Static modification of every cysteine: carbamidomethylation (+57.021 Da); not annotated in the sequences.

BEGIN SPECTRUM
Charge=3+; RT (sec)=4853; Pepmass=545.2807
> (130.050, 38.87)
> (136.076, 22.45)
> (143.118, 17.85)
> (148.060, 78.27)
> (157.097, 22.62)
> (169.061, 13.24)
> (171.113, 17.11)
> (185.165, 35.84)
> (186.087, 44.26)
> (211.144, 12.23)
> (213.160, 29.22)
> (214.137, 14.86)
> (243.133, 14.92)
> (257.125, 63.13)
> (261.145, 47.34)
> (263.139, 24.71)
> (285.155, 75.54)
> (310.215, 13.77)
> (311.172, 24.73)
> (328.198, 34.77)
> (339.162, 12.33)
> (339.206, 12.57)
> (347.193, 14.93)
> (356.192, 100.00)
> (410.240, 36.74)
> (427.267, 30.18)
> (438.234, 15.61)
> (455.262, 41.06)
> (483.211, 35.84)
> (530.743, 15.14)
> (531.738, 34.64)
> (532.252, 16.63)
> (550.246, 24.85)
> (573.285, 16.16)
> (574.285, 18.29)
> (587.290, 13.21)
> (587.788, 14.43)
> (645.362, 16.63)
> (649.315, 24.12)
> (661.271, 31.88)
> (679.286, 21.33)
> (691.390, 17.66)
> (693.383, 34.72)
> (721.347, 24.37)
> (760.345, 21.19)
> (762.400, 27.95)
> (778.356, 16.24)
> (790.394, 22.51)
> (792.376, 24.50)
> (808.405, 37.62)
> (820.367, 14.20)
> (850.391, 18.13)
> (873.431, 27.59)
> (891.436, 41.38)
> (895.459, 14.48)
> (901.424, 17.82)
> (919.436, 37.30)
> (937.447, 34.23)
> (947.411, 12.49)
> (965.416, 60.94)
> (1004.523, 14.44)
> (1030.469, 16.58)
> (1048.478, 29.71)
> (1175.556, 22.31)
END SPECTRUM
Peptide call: VGQAVLEEDPLVVIE with an aluminium ion in place of three protons (+23.958 Da); the site is not settled
Reliability: 0.90
Protein's organism: Segatella baroniae
Precursor neutral mass: 1632.820 Da
What each peak is: [(148.06, "y1+"), (261.15, "y2+"), (157.10, "b2+"), (285.16, "b3+"), (356.19, "b4+"), (455.26, "b5+"), (721.35, "b7+"), (850.39, "b8+"), (965.42, "b9+"), (1175.56, "b11+"), (130.05, "y1-H2O+"), (243.13, "y2-H2O+"), (1048.48, "y9-H2O+"), (339.16, "b4-NH3+"), (438.23, "b5-NH3+"), (947.41, "b9-H2O+"), (328.20, "a4+"), (427.27, "a5+"), (257.13, "internal GQA"), (310.22, "internal PLV")]

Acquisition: In terms of species, the sample is from Segatella baroniae B14. Recorded for this sample: strain: B14; material: cells; medium: M2-B. Enzyme: trypsin. Measured on Q Exactive HF (HCD).